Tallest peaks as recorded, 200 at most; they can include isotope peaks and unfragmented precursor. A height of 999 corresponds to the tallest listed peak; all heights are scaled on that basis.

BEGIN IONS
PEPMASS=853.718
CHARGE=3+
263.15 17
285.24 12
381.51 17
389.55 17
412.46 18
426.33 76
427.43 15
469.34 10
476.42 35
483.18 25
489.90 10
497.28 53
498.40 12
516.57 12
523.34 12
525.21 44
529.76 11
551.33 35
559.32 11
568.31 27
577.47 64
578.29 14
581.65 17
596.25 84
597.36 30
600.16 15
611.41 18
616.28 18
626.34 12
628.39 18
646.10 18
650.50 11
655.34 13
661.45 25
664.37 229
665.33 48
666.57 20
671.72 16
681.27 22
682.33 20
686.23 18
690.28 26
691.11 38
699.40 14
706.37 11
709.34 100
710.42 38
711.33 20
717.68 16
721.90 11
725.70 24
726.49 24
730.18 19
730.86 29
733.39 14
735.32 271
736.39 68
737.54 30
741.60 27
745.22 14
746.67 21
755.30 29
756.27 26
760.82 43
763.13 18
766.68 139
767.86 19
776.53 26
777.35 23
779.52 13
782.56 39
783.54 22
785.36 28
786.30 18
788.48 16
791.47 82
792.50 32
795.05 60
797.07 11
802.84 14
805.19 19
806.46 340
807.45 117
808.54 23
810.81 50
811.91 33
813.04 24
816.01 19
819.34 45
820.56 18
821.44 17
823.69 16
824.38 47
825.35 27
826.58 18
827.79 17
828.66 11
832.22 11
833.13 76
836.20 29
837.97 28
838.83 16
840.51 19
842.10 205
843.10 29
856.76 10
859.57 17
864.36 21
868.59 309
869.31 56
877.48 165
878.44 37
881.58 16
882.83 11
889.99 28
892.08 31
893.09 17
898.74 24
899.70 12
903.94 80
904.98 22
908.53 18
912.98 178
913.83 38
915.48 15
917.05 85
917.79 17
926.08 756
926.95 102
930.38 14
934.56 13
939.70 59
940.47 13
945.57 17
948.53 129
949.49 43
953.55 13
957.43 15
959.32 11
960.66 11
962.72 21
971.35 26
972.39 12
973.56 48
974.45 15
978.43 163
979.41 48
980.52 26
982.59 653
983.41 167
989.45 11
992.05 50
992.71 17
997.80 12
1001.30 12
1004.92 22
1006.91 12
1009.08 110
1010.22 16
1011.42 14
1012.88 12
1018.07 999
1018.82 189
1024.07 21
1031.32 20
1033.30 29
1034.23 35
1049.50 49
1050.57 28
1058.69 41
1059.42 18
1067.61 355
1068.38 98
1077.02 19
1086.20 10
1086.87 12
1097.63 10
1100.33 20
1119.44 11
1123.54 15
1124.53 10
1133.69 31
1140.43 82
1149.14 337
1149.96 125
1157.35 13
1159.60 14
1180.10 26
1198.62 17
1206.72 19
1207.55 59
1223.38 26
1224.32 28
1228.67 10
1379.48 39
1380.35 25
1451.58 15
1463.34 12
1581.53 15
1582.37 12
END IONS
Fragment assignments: 476.42 -> y4; 664.37 -> y6 +ST; 735.32 -> y7 +A; 806.46 -> y8 +A; 877.48 -> y9 +A; 978.43 -> y10 +T; 1049.50 -> y11 +A; 795.05 -> y15^2; 868.59 -> y16^2 +F; 926.08 -> y17^2 +D; 982.59 -> y18^2 +L; 1018.07 -> y19^2 +A; 1067.61 -> y20^2 +V; 1149.14 -> y21^2 +Y; 525.21 -> b4; 596.25 -> b5 +A; 709.34 -> b6 +L; 824.38 -> b7 +D; 971.35 -> b8 +F; 1379.48 -> b11 +EQE[Cation:Na]; 690.28 -> b11^2; 791.47 -> b13^2 +MA; 842.10 -> b14^2 +T; 912.98 -> b16^2 +AA; 948.53 -> b17^2 +A; 992.05 -> b18^2 +S; 917.05 -> y17-18^2; 1009.08 -> y19-18^2; 903.94 -> b16-18^2; 1140.43 -> y21-17^2 or y21-18^2; 597.36 -> b5 13C; 665.33 -> y6 13C; 710.42 -> b6 13C; 736.39 -> y7 13C; 807.45 -> y8 13C; 825.35 -> b7 13C; 878.44 -> y9 13C; 972.39 -> b8 13C; 979.41 -> y10 13C; 1050.57 -> y11 13C; 1380.35 -> b11 13C
Match: LC[Methylthio]YVALDFEQEMATAAASTSLEK + a sodium ion in place of a proton (+21.982 Da) (site open)
Match probability: 90%
Observed mass: 2558.132 Da

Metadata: Organism of origin: Bemisia tabaci. Sample details: material: whole adult insects; medium: cotton seedlings. Digestion: trypsin. Mass spectrometer used: LTQ Orbitrap Velos. Low-resolution MS/MS; allow 0.5 m/z on fragment masses.